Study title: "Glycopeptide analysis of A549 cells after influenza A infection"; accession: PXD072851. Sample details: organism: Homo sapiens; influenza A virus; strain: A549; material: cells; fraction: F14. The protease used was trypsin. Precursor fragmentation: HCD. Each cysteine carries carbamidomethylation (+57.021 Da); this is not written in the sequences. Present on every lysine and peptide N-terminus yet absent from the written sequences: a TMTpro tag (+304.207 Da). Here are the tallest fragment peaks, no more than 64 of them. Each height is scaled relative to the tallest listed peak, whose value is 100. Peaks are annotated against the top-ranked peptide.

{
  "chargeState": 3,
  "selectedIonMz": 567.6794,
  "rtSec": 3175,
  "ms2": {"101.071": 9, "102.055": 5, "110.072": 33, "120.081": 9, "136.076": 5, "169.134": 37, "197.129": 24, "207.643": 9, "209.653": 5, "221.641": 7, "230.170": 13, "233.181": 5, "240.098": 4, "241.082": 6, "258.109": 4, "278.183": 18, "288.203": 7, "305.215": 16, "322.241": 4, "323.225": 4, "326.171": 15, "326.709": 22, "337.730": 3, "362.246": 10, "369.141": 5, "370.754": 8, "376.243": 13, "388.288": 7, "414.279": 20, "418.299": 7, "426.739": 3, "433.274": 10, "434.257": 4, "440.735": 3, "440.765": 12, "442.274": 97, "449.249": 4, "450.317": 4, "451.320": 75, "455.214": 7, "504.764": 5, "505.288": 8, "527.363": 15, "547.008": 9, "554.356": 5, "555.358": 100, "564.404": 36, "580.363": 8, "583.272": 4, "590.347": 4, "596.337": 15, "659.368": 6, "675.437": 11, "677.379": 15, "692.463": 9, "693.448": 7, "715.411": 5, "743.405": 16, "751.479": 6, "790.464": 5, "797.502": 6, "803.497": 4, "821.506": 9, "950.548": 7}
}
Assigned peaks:
- 101.07: imm Q
- 102.06: imm E
- 110.07: imm H
- 169.13: PV-CO internal
- 197.13: PV internal
- 221.64: b1++
- 240.10: EQ-H2O internal
- 258.11: EQ internal
- 278.18: b2++
- 305.22: intact tag
- 326.17: PVE internal
- 326.71: b3++
- 376.24: b4++
- 414.28: a1
- 440.77: b5++
- 442.27: b1
- 451.32: y1
- 455.21: PVEE internal
- 505.29: b6++
- 527.36: a2
- 555.36: b2
- 564.40: y2
- 583.27: PVEEQ internal
- 675.44: y3-NH3
- 692.46: y3
- 751.48: b4
- 803.50: y4-H2O
- 821.51: y4
- 950.55: y5
Rank 1: HLPVEEQLK (99%)
Modified residues: only the fixed ones | Molecular formula: C65[13C]14H131N15[15N]4O21 | Bond coverage: 8 of 8 | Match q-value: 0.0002 | Protein match: Peregrin (BRPF1, P55201) | Species: Homo sapiens | Observed mass: 1700.016 Da